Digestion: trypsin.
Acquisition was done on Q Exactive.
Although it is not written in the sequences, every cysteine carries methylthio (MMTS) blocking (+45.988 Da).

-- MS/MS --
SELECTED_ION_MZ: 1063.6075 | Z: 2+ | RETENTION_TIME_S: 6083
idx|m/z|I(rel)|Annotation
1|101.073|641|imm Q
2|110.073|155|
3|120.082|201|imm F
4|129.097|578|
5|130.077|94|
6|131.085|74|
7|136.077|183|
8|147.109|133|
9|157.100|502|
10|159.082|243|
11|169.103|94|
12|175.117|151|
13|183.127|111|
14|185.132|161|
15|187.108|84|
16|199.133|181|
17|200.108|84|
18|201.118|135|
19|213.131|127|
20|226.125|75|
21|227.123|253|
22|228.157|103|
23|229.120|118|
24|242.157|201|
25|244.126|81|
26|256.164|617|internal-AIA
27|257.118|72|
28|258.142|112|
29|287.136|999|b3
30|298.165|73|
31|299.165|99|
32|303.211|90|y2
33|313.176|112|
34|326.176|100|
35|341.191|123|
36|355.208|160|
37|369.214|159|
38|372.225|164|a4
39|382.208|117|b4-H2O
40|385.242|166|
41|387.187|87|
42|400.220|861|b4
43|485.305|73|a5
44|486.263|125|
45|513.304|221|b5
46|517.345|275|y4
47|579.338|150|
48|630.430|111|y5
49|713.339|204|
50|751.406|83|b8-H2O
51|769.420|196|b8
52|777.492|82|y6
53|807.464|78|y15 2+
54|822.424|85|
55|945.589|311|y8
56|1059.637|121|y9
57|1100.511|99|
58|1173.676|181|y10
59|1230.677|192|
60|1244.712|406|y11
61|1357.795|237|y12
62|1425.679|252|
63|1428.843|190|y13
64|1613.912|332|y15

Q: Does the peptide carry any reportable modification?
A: Negative.

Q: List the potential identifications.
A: SAQLIGQAIANNPAFITLRK - high, 99%

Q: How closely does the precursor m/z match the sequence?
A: -0.2 ppm, based on a calculated m/z of 1063.6077.